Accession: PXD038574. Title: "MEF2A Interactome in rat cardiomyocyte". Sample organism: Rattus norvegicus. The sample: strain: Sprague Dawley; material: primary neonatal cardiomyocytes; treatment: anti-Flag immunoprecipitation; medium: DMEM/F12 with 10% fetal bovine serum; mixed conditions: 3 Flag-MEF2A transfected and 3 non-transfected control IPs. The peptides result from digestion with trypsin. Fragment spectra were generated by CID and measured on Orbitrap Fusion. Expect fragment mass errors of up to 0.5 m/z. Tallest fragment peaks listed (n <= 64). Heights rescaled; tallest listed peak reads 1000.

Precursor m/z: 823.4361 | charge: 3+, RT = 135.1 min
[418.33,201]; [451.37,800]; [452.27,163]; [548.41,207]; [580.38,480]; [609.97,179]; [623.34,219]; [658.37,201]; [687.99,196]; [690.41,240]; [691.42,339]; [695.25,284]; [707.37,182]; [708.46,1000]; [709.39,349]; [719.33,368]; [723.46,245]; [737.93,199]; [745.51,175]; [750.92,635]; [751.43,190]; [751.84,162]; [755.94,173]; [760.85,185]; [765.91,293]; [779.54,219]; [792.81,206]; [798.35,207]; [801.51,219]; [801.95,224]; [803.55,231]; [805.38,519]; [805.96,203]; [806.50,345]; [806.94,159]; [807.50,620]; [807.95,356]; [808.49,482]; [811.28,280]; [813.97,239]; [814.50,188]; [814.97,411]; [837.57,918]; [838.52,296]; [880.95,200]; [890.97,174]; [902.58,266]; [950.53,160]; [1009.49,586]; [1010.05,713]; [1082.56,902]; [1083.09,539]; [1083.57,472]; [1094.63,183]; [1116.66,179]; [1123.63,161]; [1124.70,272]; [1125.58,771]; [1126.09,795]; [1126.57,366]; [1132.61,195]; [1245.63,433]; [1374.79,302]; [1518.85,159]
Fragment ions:
y1 +K(itraq8) 451.37
y2 +E 580.38
y3 +Q 708.46
y4 +E 837.57
y5 +L 950.53
y7 +GS 1094.63
b1 +(itraq8)-L 418.33
b4 +EQQ 803.55
b5 +V 902.58
b7 +DD 1132.61
b8 +L 1245.63
b8 2+ 623.34
b9 +E 1374.79
b9 2+ 687.99
b11 +GS 1518.85
b13 2+ +LE 880.95
b15 2+ +QE 1009.49
y3-H2O 690.41
y3-NH3 691.42
b3-NH3 658.37
b10-H2O 2+ 707.37
b11-H2O 2+ 750.92
b12-H2O 2+ 807.50
y1 isotope 452.27
y3 isotope 709.39
y4 isotope 838.52
Proposed sequence: (itraq8)-LEQQVDDLEGSLEQEK(itraq8)
Chance of being right: 0.99
Next best: n/a
Modifications: an iTRAQ 8-plex tag on the N-terminus and an iTRAQ 8-plex tag on K16
Share of listed intensity explained: 44%
Bonds covered: 11 of 15
Measured neutral mass: 2467.286 Da
Order not shown by the fragments: E2-Q4, G10-S11